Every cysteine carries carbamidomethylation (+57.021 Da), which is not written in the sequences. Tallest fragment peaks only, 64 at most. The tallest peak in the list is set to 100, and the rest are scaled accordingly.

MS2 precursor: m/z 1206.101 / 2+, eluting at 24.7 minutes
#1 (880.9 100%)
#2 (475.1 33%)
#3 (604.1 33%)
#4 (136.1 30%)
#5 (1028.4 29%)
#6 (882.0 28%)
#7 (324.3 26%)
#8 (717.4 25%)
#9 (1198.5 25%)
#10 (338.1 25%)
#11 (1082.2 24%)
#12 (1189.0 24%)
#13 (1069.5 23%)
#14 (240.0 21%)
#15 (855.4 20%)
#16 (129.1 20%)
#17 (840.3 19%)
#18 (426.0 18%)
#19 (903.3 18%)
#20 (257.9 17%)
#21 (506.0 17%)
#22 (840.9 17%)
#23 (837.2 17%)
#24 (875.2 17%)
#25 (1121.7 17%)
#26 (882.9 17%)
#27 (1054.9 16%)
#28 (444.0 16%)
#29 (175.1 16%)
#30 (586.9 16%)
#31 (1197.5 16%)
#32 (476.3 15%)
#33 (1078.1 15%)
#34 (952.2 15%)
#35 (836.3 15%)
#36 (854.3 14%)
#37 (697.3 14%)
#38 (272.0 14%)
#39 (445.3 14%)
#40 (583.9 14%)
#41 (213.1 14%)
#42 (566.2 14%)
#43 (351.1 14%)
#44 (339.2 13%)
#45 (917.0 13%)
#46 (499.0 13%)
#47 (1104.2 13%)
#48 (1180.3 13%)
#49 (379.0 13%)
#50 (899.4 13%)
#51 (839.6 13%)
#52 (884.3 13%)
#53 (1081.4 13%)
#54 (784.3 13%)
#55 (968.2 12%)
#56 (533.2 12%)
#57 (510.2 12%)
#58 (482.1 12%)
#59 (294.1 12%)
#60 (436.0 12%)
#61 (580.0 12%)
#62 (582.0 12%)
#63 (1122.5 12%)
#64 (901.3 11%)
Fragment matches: y1+ +R (175.1) | y2+ +Y (338.1) | y3+ +H (475.1) | y4+ +E (604.1) | y5+ +L (717.4) | y6+ +H (854.3) | y7+ +N (968.2) | y8+ +L (1081.4) | y9+ +V (1180.3) | b3+ +GIS (257.9) | b5+ +VS (444.0) | y6-H2O+ (836.3) | y6-NH3+ (837.2) | b3-H2O+ (240.0) | b5-H2O+ (426.0) | b10-H2O+ (899.4) | Imm-Y (136.1)
ID: GISVSTSTPSADQVLNHLEHYR
Confidence: confident
Modified residues: none
Calculated mass: 2410.1877 Da
Matched intensity: 28%
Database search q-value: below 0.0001
Protein match: Integrator complex subunit 3 (IntS3, Q7PLS8)
Location: 930-951

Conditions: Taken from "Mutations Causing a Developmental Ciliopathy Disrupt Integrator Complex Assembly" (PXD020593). The study's record names Drosophila melanogaster and Homo sapiens. Conditions of this sample: strain: S2. The peptides come from proteins digested with trypsin. The instrument in this experiment was Orbitrap Fusion. Fragment m/z values are accurate only to about 0.5.